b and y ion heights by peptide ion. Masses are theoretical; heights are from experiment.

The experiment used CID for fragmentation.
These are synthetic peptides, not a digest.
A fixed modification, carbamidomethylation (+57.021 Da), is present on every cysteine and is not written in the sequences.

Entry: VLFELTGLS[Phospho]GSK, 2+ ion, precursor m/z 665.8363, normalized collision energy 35
213.160 | 3 <b2>; 234.145 | 1 <y2>; 291.166 | 3 <y3>; 360.228 | 4 <b3>; 365.163 | 1 <y7++>; 458.165 | 5 <y4>; 486.226 | 2 <y9++>; 489.271 | 5 <b4>; 559.760 | 9 <y10++>; 571.249 | 42 <y5>
602.355 | 13 <b5>; 616.302 | 100 <y11++>; 628.270 | 23 <y6>; 703.403 | 4 <b6>; 729.318 | 11 <y7>; 760.424 | 1 <b7>; 842.402 | 5 <y8>; 873.508 | 5 <b8>; 971.445 | 2 <y9>; 1118.513 | 9 <y10>
1184.560 | 2 <b11>

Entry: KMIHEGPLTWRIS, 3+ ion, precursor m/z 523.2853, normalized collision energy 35
187.117 | 3 <b3++>; 219.134 | 5 <y2>; 255.646 | 3 <b4++>; 260.143 | 1 <b2>; 281.161 | 3 <y4++>; 320.168 | 8 <b5++>; 331.685 | 24 <y5++>; 348.679 | 11 <b6++>; 373.227 | 5 <b3>; 375.235 | 15 <y3>
388.227 | 15 <y6++>; 397.205 | 17 <b7++>; 436.753 | 39 <y7++>; 453.747 | 53 <b8++>; 465.264 | 21 <y8++>; 504.271 | 83 <b9++>; 510.286 | 33 <b4>; 529.785 | 7 <y9++>; 561.314 | 61 <y4>; 597.310 | 5 <b10++>
598.315 | 24 <y10++>; 639.328 | 12 <b5>; 654.857 | 16 <y11++>; 662.362 | 100 <y5>; 675.361 | 31 <b11++>; 696.350 | 19 <b6>; 720.377 | 97 <y12++>; 731.903 | 57 <b12++>; 775.446 | 16 <y6>; 793.403 | 8 <b7>
872.499 | 12 <y7>; 906.487 | 4 <b8>; 929.520 | 11 <y8>; 1058.563 | 5 <y9>

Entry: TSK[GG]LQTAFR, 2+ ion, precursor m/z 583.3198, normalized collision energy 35
175.119 | 5 <y1>; 311.669 | 2 <y5++>; 322.187 | 23 <y2>; 393.224 | 22 <y3>; 431.225 | 26 <b3>; 489.280 | 100 <y7++>; 494.272 | 52 <y4>; 532.796 | 22 <y8++>; 544.309 | 26 <b4>; 622.331 | 66 <y5>
672.367 | 16 <b5>; 735.415 | 82 <y6>; 773.415 | 7 <b6>; 844.452 | 10 <b7>; 977.553 | 7 <y7>; 991.521 | 9 <b8>

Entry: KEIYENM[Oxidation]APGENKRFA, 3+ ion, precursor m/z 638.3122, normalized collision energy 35
258.145 | 2 <b2>; 318.185 | 3 <y5++>; 371.229 | 4 <b3>; 393.224 | 3 <y3>; 411.217 | 1 <y7++>; 459.743 | 38 <y8++>; 462.710 | 9 <b7++>; 495.262 | 4 <y9++>; 498.229 | 1 <b8++>; 521.319 | 3 <y4>
534.292 | 3 <b4>; 568.779 | 2 <y10++>; 625.801 | 7 <y11++>; 663.335 | 3 <b5>; 690.322 | 12 <y12++>; 760.856 | 3 <b13++>; 764.405 | 3 <y6>; 771.854 | 38 <y13++>; 777.378 | 5 <b6>; 821.426 | 6 <y7>
828.396 | 65 <y14++>; 838.907 | 2 <b14++>; 892.917 | 100 <y15++>; 918.479 | 36 <y8>; 924.413 | 3 <b7>; 989.516 | 4 <y9>; 995.450 | 8 <b8>

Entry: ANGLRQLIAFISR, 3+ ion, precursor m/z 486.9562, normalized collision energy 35
175.119 | 1 <y1>; 186.087 | 2 <b2>; 243.109 | 3 <b3>; 256.651 | 2 <b5++>; 262.151 | 11 <y2>; 297.174 | 10 <y5++>; 353.716 | 10 <y6++>; 356.193 | 12 <b4>; 375.235 | 23 <y3>; 377.222 | 13 <b7++>
410.258 | 7 <y7++>; 433.764 | 71 <b8++>; 469.283 | 100 <b9++>; 474.287 | 6 <y8++>; 522.303 | 47 <y4>; 542.817 | 22 <b10++>; 552.338 | 8 <y9++>; 593.341 | 91 <y5>; 599.359 | 17 <b11++>; 608.880 | 6 <y10++>
637.391 | 32 <y11++>; 640.353 | 1 <b6>; 642.875 | 4 <b12++>; 694.412 | 6 <y12++>; 706.425 | 14 <y6>; 753.437 | 8 <b7>; 866.521 | 5 <b8>; 937.558 | 3 <b9>

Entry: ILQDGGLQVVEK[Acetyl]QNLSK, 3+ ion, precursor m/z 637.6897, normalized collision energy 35
234.145 | 11 <y2>; 347.229 | 5 <y3>; 355.234 | 4 <b3>; 380.222 | 3 <y6++>; 444.743 | 14 <y7++>; 461.272 | 20 <y4>; 470.261 | 2 <b4>; 494.277 | 33 <y8++>; 527.282 | 2 <b5>; 543.811 | 7 <y9++>
584.304 | 2 <b6>; 589.330 | 22 <y5>; 607.841 | 2 <y10++>; 661.869 | 20 <b12++>; 664.383 | 2 <y11++>; 697.388 | 2 <b7>; 725.899 | 14 <b13++>; 759.436 | 18 <y6>; 778.918 | 4 <y14++>; 782.920 | 20 <b14++>
825.446 | 26 <b8>; 839.462 | 66 <b15++>; 842.947 | 15 <y15++>; 882.978 | 40 <b16++>; 888.479 | 28 <y7>; 899.489 | 100 <y16++>; 924.515 | 35 <b9>; 987.547 | 23 <y8>; 1023.583 | 8 <b10>; 1086.615 | 1 <y9>
1152.626 | 2 <b11>

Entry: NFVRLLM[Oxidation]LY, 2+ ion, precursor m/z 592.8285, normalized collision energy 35
182.081 | 5 <y1>; 262.119 | 9 <b2>; 295.165 | 26 <y2>; 361.187 | 10 <b3>; 372.232 | 1 <b6++>; 412.739 | 3 <y6++>; 442.201 | 30 <y3>; 445.749 | 63 <b7++>; 462.273 | 4 <y7++>; 502.292 | 100 <b8++>
517.288 | 9 <b4>; 535.807 | 13 <y8++>; 555.285 | 6 <y4>; 630.372 | 6 <b5>; 668.369 | 5 <y5>; 743.456 | 39 <b6>; 824.470 | 19 <y6>; 890.492 | 65 <b7>; 923.538 | 30 <y7>; 1003.576 | 23 <b8>
1070.607 | 1 <y8>

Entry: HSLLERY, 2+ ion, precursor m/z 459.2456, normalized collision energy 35
182.081 | 3 <y1>; 225.098 | 33 <b2>; 290.658 | 7 <y4++>; 338.182 | 13 <y2>; 368.709 | 33 <b6++>; 451.266 | 100 <b4>; 467.225 | 7 <y3>; 580.309 | 23 <y4>; 693.393 | 53 <y5>; 780.425 | 50 <y6>

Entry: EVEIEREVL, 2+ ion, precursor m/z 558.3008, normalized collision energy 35
229.118 | 10 <b2>; 231.170 | 7 <y2>; 258.661 | 1 <y4++>; 323.182 | 2 <y5++>; 358.161 | 8 <b3>; 360.213 | 3 <y3>; 378.698 | 2 <b6++>; 379.724 | 3 <y6++>; 443.219 | 17 <b7++>; 444.245 | 7 <y7++>
471.245 | 7 <b4>; 492.753 | 100 <b8++>; 493.779 | 30 <y8++>; 516.314 | 18 <y4>; 600.288 | 4 <b5>; 645.357 | 36 <y5>; 756.389 | 6 <b6>; 758.441 | 16 <y6>; 885.431 | 26 <b7>; 887.483 | 21 <y7>
984.500 | 22 <b8>

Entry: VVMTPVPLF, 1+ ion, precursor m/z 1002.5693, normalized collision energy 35
330.185 | 1 <b3>; 376.223 | 47 <y3>; 431.232 | 15 <b4>; 475.292 | 1 <y4>; 528.285 | 20 <b5>; 572.344 | 77 <y5>; 627.353 | 100 <b6>; 673.392 | 16 <y6>; 724.406 | 2 <b7>; 804.432 | 13 <y7>
837.490 | 50 <b8>; 903.501 | 1 <y8>

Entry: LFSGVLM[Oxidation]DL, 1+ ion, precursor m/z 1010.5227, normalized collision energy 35
394.164 | 19 <y3>; 405.213 | 1 <b4>; 504.282 | 39 <b5>; 507.248 | 54 <y4>; 606.317 | 6 <y5>; 617.366 | 45 <b6>; 663.338 | 15 <y6>; 750.370 | 100 <y7>; 764.401 | 54 <b7>; 879.428 | 95 <b8>
897.439 | 11 <y8>

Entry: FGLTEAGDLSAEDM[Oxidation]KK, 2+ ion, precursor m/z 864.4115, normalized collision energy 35
318.181 | 3 <b3>; 419.229 | 2 <b4>; 422.243 | 31 <y3>; 469.237 | 2 <y8++>; 537.270 | 13 <y4>; 548.271 | 7 <b5>; 555.261 | 4 <y10++>; 590.779 | 10 <y11++>; 619.309 | 10 <b6>; 655.301 | 8 <y12++>
666.313 | 18 <y5>; 676.330 | 4 <b7>; 705.824 | 41 <y13++>; 737.350 | 29 <y6>; 762.367 | 28 <y14++>; 790.877 | 19 <y15++>; 791.357 | 58 <b8>; 824.382 | 75 <y7>; 904.441 | 9 <b9>; 937.466 | 79 <y8>
991.473 | 12 <b10>; 1052.493 | 26 <y9>; 1062.510 | 1 <b11>; 1109.514 | 100 <y10>; 1180.551 | 74 <y11>; 1191.553 | 9 <b12>; 1306.580 | 28 <b13>; 1309.594 | 18 <y12>; 1410.642 | 9 <y13>; 1453.615 | 3 <b14>
1581.710 | 6 <b15>